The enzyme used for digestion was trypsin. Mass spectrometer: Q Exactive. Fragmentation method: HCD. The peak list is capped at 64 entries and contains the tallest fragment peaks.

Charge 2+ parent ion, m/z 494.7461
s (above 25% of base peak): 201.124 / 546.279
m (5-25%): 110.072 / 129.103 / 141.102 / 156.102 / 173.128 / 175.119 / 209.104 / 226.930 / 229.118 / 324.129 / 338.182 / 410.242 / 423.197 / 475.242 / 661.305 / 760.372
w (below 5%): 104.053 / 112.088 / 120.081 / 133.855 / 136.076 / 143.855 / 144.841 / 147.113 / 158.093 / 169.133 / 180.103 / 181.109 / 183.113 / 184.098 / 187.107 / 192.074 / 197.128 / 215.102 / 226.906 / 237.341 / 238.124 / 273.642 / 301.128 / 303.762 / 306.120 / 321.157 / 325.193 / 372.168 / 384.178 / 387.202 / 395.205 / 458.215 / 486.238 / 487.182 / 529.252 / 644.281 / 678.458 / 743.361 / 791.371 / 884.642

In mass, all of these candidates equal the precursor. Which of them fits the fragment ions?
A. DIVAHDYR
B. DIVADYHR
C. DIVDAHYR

Answer: C
Matched b and y ions per candidate: 5 for A, 5 for B and 8 for C.

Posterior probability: 0.99
Peak identities:
110.07 → imm. H
112.09 → imm. R-17
136.08 → imm. Y
158.09 → y1-17
175.12 → y1
181.11 → internal AH-28
187.11 → internal VD-28
201.12 → a2
209.10 → internal AH
215.10 → internal VD
229.12 → b2
273.64 → y4^2+
301.13 → internal HY
321.16 → y2-17
324.13 → internal DAH
338.18 → y2
372.17 → internal AHY
423.20 → internal VDAH
458.22 → y3-17
475.24 → y3
529.25 → y4-17
546.28 → y4
644.28 → y5-17
661.31 → y5
760.37 → y6